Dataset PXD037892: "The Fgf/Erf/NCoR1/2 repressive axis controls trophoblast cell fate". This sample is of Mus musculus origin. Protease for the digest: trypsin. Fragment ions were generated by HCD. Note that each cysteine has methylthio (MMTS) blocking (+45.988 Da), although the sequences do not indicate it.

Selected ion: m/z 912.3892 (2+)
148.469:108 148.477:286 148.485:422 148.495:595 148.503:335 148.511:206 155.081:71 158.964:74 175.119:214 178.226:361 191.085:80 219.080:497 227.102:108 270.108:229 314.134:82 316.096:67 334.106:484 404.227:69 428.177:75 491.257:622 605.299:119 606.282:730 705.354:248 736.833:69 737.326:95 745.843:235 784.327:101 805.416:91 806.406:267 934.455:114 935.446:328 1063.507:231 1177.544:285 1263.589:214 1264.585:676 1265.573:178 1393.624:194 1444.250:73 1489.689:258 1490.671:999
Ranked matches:
1) M(+15.99)ADPESNQETVN(+0.98)SSAAR - confident
Elemental formula: C70H114N22O33S | Theoretical neutral mass: 1822.7639 Da | Precursor error: -0.0 ppm | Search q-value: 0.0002 | Taxon: Mus musculus | Residues whose order the peaks leave open: M1-A2, S14-A16
What each peak is:
ion	m/z
b2-CH4SO	155.081
y1	175.119
a2	191.085
b2	219.080
internal-PE	227.102
b3-CH4SO	270.108
internal-PES	314.134
b3-H2O	316.096
b3	334.106
y4	404.227
internal-PESN	428.177
y5	491.257
y6	606.282
y7	705.354
y14-H2O^2+	736.833
y14-NH3^2+	737.326
y14^2+	745.843
y8	806.406
y9	935.446
y10	1063.507
y11	1177.544
y12	1264.585
y13	1393.624
y14	1490.671